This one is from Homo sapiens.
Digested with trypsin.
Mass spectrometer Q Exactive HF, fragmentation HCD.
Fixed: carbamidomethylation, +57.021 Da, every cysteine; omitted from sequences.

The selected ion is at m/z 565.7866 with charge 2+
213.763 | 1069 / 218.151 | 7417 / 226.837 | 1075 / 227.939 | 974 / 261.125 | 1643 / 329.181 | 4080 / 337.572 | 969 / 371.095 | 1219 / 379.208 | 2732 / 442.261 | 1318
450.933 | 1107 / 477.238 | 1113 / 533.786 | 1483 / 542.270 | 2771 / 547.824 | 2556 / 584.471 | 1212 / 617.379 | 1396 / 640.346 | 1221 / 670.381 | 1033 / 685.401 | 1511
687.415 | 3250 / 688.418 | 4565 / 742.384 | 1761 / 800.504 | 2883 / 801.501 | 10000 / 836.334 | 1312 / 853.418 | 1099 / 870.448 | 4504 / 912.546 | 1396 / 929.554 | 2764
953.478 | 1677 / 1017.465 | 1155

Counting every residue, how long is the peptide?
The peptide is 8 residues long.

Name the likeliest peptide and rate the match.
IM(ox)QK(lac)YGFR (90%)

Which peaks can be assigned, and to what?
b2 261.125
y3 379.208
prec-CH4SO++ 533.786
y4 542.270
y5 742.384
y6-NH3 853.418
y6 870.448
y7-CH4SO 953.478
y7 1017.465